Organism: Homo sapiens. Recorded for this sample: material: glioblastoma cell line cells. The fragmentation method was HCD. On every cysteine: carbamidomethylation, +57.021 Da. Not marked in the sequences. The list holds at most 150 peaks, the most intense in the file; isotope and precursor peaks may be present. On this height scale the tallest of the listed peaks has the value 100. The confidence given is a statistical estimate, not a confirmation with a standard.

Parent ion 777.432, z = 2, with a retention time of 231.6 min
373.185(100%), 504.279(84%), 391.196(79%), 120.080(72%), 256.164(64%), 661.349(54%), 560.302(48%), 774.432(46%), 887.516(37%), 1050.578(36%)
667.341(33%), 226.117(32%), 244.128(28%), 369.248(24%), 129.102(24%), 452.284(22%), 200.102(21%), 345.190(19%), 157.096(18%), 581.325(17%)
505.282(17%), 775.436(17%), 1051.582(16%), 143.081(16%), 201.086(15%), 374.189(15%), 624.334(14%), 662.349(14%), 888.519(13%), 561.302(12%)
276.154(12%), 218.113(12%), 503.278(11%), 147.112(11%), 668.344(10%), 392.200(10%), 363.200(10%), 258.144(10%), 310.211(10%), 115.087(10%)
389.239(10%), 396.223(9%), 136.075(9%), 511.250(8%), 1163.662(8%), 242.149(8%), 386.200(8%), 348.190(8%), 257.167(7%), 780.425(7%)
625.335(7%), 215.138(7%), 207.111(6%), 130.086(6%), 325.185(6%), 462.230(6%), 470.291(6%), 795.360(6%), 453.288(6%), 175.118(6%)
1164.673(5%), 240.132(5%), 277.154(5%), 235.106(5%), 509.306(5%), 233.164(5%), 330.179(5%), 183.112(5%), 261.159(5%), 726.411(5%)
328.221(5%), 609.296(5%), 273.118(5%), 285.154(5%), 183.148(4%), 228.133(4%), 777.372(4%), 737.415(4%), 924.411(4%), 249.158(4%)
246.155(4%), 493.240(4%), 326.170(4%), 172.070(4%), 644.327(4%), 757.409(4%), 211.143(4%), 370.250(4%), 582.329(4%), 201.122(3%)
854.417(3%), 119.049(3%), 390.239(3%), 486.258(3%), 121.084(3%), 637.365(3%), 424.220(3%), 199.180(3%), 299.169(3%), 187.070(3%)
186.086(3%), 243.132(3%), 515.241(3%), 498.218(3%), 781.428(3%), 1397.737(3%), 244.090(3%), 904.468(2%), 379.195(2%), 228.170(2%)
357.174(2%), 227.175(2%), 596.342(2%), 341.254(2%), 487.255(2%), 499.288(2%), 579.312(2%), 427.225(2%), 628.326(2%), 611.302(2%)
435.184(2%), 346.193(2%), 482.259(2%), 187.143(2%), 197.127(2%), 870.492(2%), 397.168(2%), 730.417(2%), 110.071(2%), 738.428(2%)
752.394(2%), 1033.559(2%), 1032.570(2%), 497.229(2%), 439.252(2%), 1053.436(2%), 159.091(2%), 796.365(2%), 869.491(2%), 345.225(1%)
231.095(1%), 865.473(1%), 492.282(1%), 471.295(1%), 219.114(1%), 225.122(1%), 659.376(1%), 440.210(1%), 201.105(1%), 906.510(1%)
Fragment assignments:
373.185	b3-18
504.279	b4
391.196	b3
120.080	imm F
661.349	y6
560.302	y5
774.432	y7
887.516	y8
1050.578	y9
667.341	b5
226.117	b2-18
244.128	b2
129.102	a1
157.096	b1
505.282	b4 isotope
775.436	y7 isotope
1051.582	y9 isotope
374.189	b3-18 isotope
662.349	y6 isotope
888.519	y8 isotope
561.302	y5 isotope
276.154	y2
503.278	y4
147.112	y1
668.344	b5 isotope
392.200	b3 isotope
363.200	a3
258.144	y2-18
310.211	internal LIT-18
389.239	y3
136.075	imm Y
511.250	internal SFLY
1163.662	y10
386.200	internal ITGN
348.190	internal SFL
780.425	b6
215.138	internal IT
207.111	internal SF-28
130.086	y1-17
1164.673	y10 isotope
277.154	internal LY
235.106	internal SF
233.164	internal FL-28
330.179	internal SFL-18
261.159	internal FL
328.221	internal LIT
273.118	internal TGN
285.154	internal GNL
228.133	internal NL
249.158	internal LY-28
172.070	internal GN
644.327	y6-17
757.409	y7-17
390.239	internal LYL
486.258	y4-17
121.084	imm F isotope
424.220	internal FLY
199.180	internal LI-28
243.132	internal LE
781.428	b6 isotope
357.174	internal NLE
227.175	internal LI
187.143	internal IT-28
197.127	internal IT-18
870.492	y8-17
1033.559	b9-18
1032.570	y9-18
225.122	internal LE-18
Shortlist:
1. [Carbamyl]-LSFLYLITGNLEK	very high
PTMs: carbamylation on the N-terminus
Share of listed intensity explained: 70%
Protein's organism: Homo sapiens
Neutral mass: 1552.849 Da